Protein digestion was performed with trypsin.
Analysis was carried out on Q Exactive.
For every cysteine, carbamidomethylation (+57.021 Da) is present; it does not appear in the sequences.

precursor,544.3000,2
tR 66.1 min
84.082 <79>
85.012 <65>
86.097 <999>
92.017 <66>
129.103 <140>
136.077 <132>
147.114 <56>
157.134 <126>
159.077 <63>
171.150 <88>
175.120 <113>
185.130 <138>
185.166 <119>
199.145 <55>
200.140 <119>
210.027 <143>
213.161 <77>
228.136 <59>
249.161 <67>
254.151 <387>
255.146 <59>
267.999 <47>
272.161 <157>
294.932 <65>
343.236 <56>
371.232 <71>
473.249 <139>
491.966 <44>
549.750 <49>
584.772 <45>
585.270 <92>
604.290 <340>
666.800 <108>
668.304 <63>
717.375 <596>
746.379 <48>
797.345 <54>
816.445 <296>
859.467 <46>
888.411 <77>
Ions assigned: Imm-L/I (86.097) | b2 (159.077) | y1 (175.120) | int. LV-CO (185.166) | int. LV (213.161) | b3-H2O (254.151) | y2-NH3 (255.146) | b3 (272.161) | a4 (343.236) | b4 (371.232) | y4 (473.249) | y5 (604.290) | y6 (717.375) | y7 (816.445)
Shortlist:
1. ASLVLMNSPR [very high]
PTMs: none
Formula: C46H82N14O14S
Monoisotopic mass: 1086.5856 Da
Mass error: -0.1 ppm
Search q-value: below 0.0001